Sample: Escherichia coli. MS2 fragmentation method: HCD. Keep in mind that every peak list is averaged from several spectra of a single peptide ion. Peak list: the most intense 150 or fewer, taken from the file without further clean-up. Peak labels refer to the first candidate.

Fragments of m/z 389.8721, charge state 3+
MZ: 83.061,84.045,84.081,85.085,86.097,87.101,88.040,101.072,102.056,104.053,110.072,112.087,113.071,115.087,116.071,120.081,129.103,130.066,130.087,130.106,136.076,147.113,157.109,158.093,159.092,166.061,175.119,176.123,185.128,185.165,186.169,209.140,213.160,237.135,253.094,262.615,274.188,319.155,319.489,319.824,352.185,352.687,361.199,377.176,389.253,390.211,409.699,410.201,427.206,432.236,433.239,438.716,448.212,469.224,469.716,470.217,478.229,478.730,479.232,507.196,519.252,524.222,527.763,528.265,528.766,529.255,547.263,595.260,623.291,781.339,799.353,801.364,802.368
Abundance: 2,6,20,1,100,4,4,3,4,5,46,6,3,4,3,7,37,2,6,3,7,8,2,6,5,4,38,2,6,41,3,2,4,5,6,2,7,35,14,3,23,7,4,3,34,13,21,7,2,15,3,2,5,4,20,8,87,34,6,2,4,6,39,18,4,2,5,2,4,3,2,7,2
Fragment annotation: 86.097 [Imm-L/I] | 87.101 [Imm-L/I 13C] | 88.040 [Imm-D] | 110.072 [Imm-H] | 112.087 [Imm-R-NH3] | 157.109 [y1-H2O] | 158.093 [y1-NH3] | 159.092 [Imm-W] | 175.119 [y1] | 176.123 [y1 13C] | 185.165 [a2] | 186.169 [a2 13C] | 209.140 [VH-CO internal] | 213.160 [b2] | 237.135 [VH internal] | 253.094 [HD internal] | 319.155 [y7+++] | 319.489 [y7+++ 13C] | 319.824 [y7+++ 13C2] | 352.185 [y5++] | 352.687 [y5++ 13C] | 361.199 [y2] | 409.699 [y6++] | 410.201 [y6++ 13C] | 432.236 [y3] | 433.239 [y3 13C] | 469.224 [y7-H2O++] | 469.716 [y7-NH3++] | 470.217 [y7-NH3++ 13C] | 478.229 [y7++] | 478.730 [y7++ 13C] | 479.232 [y7++ 13C2] | 519.252 [y8-NH3++] | 524.222 [HDRD internal] | 527.763 [y8++] | 528.265 [y8++ 13C] | 528.766 [y8++ 13C2] | 529.255 [y4-H2O] | 547.263 [y4] | 801.364 [y6-NH3] | 802.368 [y6-NH3 13C]
Proposed peptide: LVHDRDAWR (99%)
Calculated mass: 1166.5945 Da; Protein match: [Ribosomal protein uS5]-alanine N-acetyltransferase (rimJ, P0A948); Residues: 22-30; Order taken from the database: none